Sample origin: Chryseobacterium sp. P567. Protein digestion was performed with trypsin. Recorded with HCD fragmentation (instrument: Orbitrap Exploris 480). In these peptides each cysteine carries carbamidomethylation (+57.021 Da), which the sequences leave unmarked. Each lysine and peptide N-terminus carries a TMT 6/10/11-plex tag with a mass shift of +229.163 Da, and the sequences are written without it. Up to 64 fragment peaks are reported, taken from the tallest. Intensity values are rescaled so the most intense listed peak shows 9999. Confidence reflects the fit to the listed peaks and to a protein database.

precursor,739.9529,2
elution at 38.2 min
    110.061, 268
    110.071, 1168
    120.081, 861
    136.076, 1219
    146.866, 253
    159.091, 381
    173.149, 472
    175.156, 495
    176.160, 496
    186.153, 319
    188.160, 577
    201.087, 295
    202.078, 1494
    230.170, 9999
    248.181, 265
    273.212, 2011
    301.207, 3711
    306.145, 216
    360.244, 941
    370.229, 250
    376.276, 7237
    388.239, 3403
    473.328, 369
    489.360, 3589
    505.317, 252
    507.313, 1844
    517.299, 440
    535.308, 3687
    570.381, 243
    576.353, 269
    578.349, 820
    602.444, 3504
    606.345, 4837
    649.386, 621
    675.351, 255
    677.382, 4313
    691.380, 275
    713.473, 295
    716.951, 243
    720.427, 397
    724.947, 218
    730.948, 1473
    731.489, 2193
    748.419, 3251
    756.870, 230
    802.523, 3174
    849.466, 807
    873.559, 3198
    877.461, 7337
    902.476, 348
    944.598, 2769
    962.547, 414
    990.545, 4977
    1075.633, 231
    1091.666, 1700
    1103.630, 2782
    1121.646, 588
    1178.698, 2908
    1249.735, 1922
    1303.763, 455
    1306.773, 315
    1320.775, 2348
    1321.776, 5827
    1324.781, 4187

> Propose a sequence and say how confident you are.
ASFAAAELLK (confidence 99%)

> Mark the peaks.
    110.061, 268 unknown
    110.071, 1168 unknown
    120.081, 861 immonium F
    136.076, 1219 unknown
    146.866, 253 unknown
    159.091, 381 unknown
    173.149, 472 unknown
    175.156, 495 unknown
    176.160, 496 unknown
    186.153, 319 unknown
    188.160, 577 unknown
    201.087, 295 int AE
    202.078, 1494 unknown
    230.170, 9999 intact tag
    248.181, 265 unknown
    273.212, 2011 a1+
    301.207, 3711 b1+
    306.145, 216 int SFA
    360.244, 941 a2+
    370.229, 250 b2-H2O+
    376.276, 7237 y1+
    388.239, 3403 b2+
    473.328, 369 unknown
    489.360, 3589 y2+
    505.317, 252 unknown
    507.313, 1844 a3+
    517.299, 440 b3-H2O+
    535.308, 3687 b3+
    570.381, 243 unknown
    576.353, 269 unknown
    578.349, 820 a4+
    602.444, 3504 y3+
    606.345, 4837 b4+
    649.386, 621 a5+
    675.351, 255 unknown
    677.382, 4313 b5+
    691.380, 275 unknown
    713.473, 295 y4-H2O+
    716.951, 243 unknown
    720.427, 397 a6+
    724.947, 218 unknown
    730.948, 1473 precursor-H2O++
    731.489, 2193 y4+
    748.419, 3251 b6+
    756.870, 230 unknown
    802.523, 3174 y5+
    849.466, 807 a7+
    873.559, 3198 y6+
    877.461, 7337 b7+
    902.476, 348 unknown
    944.598, 2769 y7+
    962.547, 414 a8+
    990.545, 4977 b8+
    1075.633, 231 a9+
    1091.666, 1700 y8+
    1103.630, 2782 b9+
    1121.646, 588 unknown
    1178.698, 2908 y9+
    1249.735, 1922 unknown
    1303.763, 455 unknown
    1306.773, 315 unknown
    1320.775, 2348 unknown
    1321.776, 5827 unknown
    1324.781, 4187 unknown

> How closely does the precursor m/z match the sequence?
Taking 739.9528 as the calculated m/z, the error equals +0.2 ppm.

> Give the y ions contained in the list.
y1, y2, y3, y4, y5, y6, y7, y8 and y9.

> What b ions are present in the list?
b1, b2, b3, b4, b5, b6, b7, b8 and b9.